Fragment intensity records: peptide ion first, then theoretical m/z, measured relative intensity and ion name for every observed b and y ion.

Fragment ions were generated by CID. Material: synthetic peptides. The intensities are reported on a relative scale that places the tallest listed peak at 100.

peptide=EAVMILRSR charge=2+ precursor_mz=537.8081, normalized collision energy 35
(473.287 100) y(8)(2+)
(437.768 25) y(7)(2+)
(300.155 17) b(3)
(388.234 17) y(6)(2+)
(201.087 15) b(2)
(775.461 14) y(6)
(900.497 13) b(8)
(644.420 12) y(5)
(531.336 12) y(4)
(262.151 11) y(2)
(813.465 10) b(7)
(175.119 10) y(1)
(418.252 7) y(3)
(431.196 6) b(4)
(322.714 5) y(5)(2+)
(874.529 3) y(7)
(544.280 2) b(5)
(266.172 1) y(4)(2+)
(657.364 1) b(6)
(407.236 1) b(7)(2+)
(945.566 1) y(8)

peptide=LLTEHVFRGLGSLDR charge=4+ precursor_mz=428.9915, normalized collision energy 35
(496.264 100) y(13)(3+)
(533.958 29) y(14)(3+)
(227.175 5) b(2)
(510.783 4) y(9)(2+)
(419.567 4) y(11)(3+)
(490.262 2) y(4)
(560.317 2) y(10)(2+)
(462.581 1) y(12)(3+)
(628.847 1) y(11)(2+)
(373.880 1) y(10)(3+)
(175.119 1) y(1)
(403.230 1) y(3)
(513.616 1) b(14)(3+)
(547.283 1) y(5)
(655.864 1) b(12)(2+)
(290.146 1) y(2)
(297.666 1) b(5)(2+)
(594.325 1) b(5)
(408.568 1) b(11)(3+)
(437.249 1) y(8)(2+)
(437.579 1) b(12)(3+)
(328.223 1) b(3)
(693.368 1) y(12)(2+)
(693.393 1) b(6)
(347.200 1) b(6)(2+)
(457.266 1) b(4)
(612.348 1) b(11)(2+)
(717.389 1) y(7)
(245.635 1) y(4)(2+)
(274.145 1) y(5)(2+)
(202.119 1) y(3)(2+)
(389.561 1) b(10)(3+)
(498.785 1) b(8)(2+)
(351.866 1) b(9)(3+)
(712.406 1) b(13)(2+)
(583.838 1) b(10)(2+)
(743.892 1) y(13)(2+)
(330.687 1) y(6)(2+)
(291.835 1) y(8)(3+)
(660.367 1) y(6)
(145.577 1) y(2)(2+)
(359.198 1) y(7)(2+)

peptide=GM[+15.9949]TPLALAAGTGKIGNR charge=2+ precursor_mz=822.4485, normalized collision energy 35
(669.896 100) y(14)(2+)
(802.453 99) y(8)
(944.527 89) y(10)
(873.490 62) y(9)
(720.420 55) y(15)(2+)
(1057.535 40) b(12)
(1057.611 40) y(11)
(1128.648 27) y(12)
(771.407 26) b(8)
(745.432 26) y(7)
(700.370 25) b(7)
(644.384 24) y(6)
(346.183 21) y(3)
(735.393 19) b(16)(2+)
(1338.785 19) y(14)
(842.444 17) b(9)
(459.267 17) y(4)
(1298.714 16) b(14)
(587.286 14) b(6)
(587.362 14) y(5)
(1000.513 9) b(11)
(437.249 9) y(9)(2+)
(1469.778 9) b(16)
(678.371 8) b(15)(2+)
(899.466 8) b(10)
(1185.630 7) b(13)
(529.309 7) y(11)(2+)
(593.318 6) b(13)(2+)
(1241.732 6) y(13)
(621.370 5) y(13)(2+)
(516.249 5) b(5)
(1355.735 4) b(15)
(306.112 3) b(3)
(403.165 3) b(4)
(289.162 2) y(2)

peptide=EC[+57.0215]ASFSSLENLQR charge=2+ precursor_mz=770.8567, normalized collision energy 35
(946.495 100) y(8)
(659.347 62) y(5)
(859.463 55) y(7)
(530.305 53) y(4)
(1093.564 34) y(9)
(1180.596 28) y(10)
(1251.633 20) y(11)
(303.178 16) y(2)
(416.262 14) y(3)
(430.235 14) y(7)(2+)
(1366.594 10) b(12)
(1011.409 9) b(9)
(1238.536 8) b(11)
(595.218 8) b(5)
(882.366 7) b(8)
(682.250 7) b(6)
(290.081 5) b(2)
(706.335 5) y(12)(2+)
(1125.452 5) b(10)
(626.320 4) y(11)(2+)
(448.150 4) b(4)
(590.801 3) y(10)(2+)
(361.118 3) b(3)
(547.285 2) y(9)(2+)
(1411.663 1) y(12)

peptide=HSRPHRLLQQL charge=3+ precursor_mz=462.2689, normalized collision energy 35
(624.370 100) y(10)(2+)
(627.352 87) b(10)(2+)
(563.323 52) b(9)(2+)
(499.294 22) b(8)(2+)
(388.219 10) y(3)
(386.210 9) b(6)(2+)
(442.752 9) b(7)(2+)
(580.854 9) y(9)(2+)
(614.387 7) y(5)
(260.160 4) y(2)
(308.159 3) b(5)(2+)
(502.804 3) y(8)(2+)
(225.098 3) b(2)
(770.488 2) y(6)
(191.103 2) b(3)(2+)
(132.102 2) y(1)
(1004.600 1) y(8)
(478.252 1) b(4)
(501.303 1) y(4)
(771.412 1) b(6)
(907.547 1) y(7)